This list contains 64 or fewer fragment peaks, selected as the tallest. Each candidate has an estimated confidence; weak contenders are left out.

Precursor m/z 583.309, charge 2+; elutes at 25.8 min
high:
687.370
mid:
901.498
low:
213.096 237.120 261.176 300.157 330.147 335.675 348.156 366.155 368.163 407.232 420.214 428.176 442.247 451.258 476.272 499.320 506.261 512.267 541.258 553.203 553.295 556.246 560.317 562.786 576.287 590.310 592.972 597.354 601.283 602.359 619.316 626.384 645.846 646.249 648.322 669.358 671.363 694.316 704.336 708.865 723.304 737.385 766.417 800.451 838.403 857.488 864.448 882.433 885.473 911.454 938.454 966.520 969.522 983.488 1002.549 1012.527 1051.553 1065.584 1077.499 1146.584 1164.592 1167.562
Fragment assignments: {"a2+": 237.120, "y6-NH3++": 335.675, "b3-H2O+": 348.156, "int PNTD": 428.176, "y8-H2O++": 442.247, "y8++": 451.258, "y4+": 476.272, "int PNTDI": 541.258, "y5+": 590.310, "y6-H2O+": 669.358, "y6+": 687.370, "y7+": 800.451, "y8+": 901.498, "y9+": 1002.549}
Assignment: YTTLPNTDIK (confidence 50%) / YTTIPNTDIK (confidence 50%)
Mass alone cannot separate the I and L versions.
Measured neutral mass: 1164.603 Da

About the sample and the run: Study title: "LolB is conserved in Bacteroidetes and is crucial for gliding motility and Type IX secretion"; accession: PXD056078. Biological source: Flavobacterium johnsoniae. The protease here was trypsin. The instrument in this experiment was timsTOF Pro.